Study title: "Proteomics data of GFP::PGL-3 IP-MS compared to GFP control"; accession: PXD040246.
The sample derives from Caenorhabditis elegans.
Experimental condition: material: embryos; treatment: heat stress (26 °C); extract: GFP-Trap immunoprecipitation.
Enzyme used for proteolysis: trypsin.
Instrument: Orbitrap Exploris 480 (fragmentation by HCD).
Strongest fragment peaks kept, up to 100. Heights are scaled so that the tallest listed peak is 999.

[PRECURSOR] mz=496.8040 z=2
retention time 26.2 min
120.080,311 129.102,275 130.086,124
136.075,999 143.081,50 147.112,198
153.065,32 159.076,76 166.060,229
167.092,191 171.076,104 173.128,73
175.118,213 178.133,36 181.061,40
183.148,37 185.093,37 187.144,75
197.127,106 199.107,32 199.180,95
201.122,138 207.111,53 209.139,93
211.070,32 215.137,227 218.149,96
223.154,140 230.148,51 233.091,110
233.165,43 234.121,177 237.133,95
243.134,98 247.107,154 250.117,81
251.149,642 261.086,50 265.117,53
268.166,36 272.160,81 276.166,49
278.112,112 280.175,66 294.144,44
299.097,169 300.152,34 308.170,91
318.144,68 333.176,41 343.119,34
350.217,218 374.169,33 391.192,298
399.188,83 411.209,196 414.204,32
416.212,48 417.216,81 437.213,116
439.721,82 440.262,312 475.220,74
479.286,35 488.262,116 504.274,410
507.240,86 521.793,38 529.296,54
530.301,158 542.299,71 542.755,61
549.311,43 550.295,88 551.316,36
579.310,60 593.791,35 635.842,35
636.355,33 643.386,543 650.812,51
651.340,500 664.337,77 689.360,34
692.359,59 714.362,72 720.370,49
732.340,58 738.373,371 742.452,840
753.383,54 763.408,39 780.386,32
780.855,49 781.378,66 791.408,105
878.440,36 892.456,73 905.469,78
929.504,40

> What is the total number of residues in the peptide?
The peptide is 9 residues long.

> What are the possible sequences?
{"LHVLLNAGR": "very strong, 99%"}

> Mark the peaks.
[(175.118, "y1 +R"), (417.216, "y4 +NAG"), (530.301, "y5 +L"), (643.386, "y6 +L"), (742.452, "y7 +V"), (440.262, "y8++ +H"), (251.149, "b2 +LH"), (350.217, "b3 +V"), (223.154, "a2")]

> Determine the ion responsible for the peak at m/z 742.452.
Peak m/z 742.452 -> y7: the last 7 residues (VLLNAGR), charge 1+.

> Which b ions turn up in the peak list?
b2 and b3.

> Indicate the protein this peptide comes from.
Signal recognition particle subunit SRP72 (srpa-72, P91240), residues 366 to 374.

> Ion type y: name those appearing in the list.
y1, y4, y5, y6, y7 and y8.